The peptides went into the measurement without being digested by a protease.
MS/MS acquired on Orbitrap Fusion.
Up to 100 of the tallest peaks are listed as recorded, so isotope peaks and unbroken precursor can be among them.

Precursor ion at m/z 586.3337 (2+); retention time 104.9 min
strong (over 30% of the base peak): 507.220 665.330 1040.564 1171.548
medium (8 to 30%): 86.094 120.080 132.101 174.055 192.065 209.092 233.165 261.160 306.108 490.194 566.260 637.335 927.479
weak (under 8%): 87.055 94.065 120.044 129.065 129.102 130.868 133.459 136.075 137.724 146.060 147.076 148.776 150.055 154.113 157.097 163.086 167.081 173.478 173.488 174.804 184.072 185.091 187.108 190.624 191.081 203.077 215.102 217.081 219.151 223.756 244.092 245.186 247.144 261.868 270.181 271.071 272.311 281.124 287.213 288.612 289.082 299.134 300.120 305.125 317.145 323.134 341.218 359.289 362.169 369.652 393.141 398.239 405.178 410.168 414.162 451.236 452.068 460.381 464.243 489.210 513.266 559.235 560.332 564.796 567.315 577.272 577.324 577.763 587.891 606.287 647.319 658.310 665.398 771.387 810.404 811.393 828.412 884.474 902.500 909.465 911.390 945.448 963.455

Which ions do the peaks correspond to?
  129.102 a2
  132.101 y1
  157.097 b2
  244.092 internal AGD
  245.186 y2
  270.181 b3
  341.218 b4
  398.239 b5
  513.266 b6
  560.332 y5
  577.324 p-H2O^2
  810.404 b9-H2O
  828.412 b9
  884.474 y9-H2O
  909.465 b10-H2O
  927.479 b10
  1040.564 b11

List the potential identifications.
GVLAGDVTDVLL (confidence 99%)